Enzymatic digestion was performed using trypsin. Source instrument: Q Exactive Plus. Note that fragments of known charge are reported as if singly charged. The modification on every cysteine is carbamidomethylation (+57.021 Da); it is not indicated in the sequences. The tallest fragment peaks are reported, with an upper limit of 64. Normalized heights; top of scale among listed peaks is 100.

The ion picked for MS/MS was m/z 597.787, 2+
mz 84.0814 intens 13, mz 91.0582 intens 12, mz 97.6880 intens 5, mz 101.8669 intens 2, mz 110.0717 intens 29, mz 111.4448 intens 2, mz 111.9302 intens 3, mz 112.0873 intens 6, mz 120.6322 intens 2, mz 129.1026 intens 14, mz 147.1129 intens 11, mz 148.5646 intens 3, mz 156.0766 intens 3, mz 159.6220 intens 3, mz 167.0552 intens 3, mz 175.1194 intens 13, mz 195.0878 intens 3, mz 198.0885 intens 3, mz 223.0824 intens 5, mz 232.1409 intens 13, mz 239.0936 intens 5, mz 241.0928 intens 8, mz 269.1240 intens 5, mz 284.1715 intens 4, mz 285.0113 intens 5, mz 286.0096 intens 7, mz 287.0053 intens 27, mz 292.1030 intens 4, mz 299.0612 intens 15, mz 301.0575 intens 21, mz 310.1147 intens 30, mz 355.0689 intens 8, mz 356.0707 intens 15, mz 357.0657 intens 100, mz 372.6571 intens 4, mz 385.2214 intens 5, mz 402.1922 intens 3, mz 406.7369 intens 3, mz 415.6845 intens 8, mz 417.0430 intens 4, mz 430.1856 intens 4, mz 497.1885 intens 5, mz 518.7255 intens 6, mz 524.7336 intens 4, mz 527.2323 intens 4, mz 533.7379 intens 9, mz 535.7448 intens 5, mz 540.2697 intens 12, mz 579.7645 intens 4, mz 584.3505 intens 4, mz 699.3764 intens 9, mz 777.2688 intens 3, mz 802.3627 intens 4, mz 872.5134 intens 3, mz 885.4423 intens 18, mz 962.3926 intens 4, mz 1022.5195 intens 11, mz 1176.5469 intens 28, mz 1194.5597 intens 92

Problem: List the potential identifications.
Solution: DGHWDKATHK [very high, 99%]

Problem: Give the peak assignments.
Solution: 84.08 [Imm-K-NH3], 110.07 [Imm-H], 129.10 [y1-H2O], 147.11 [y1], 284.17 [y2], 292.10 [b3-H2O], 310.11 [b3], 385.22 [y3], 524.73 [b9²⁺], 540.27 [y9²⁺], 584.35 [y5], 699.38 [y6], 1022.52 [y8], 1194.56 [p]